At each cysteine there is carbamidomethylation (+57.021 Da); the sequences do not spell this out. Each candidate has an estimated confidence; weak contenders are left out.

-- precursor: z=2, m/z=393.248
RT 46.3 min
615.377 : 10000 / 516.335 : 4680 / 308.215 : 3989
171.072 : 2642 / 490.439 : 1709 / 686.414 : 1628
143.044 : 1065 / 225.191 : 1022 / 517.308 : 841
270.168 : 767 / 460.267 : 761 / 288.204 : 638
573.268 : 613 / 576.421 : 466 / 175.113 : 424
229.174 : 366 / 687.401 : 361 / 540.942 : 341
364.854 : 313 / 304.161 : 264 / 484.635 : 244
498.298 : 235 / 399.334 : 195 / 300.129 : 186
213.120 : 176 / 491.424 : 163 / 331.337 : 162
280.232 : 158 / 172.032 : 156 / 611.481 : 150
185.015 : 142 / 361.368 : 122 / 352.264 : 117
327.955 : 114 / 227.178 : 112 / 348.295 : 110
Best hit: VAVEVLR
Certainty: firm, 98%
Chemical formula: C35H64N10O10
Calculated mass: 784.4807 Da
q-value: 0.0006
Measured neutral mass: 784.481 Da
Order not shown by the fragments: E4-V5
Peak labels: 615.38 (y5+), 686.41 (y6+), 270.17 (b3+), 288.20 (y2+), 175.11 (y1+), 498.30 (b5+)

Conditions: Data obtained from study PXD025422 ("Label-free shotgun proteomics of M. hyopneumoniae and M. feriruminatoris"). Species listed for the study: Mesomycoplasma hyopneumoniae 232 and Mycoplasma feriruminatoris. Recorded for this sample: strain: 232; material: cells; medium: Hayflick medium without glucose with 0.5% sodium pyruvate; time: 48 h growth. Protease: trypsin. Acquisition: CID on LTQ Orbitrap Velos.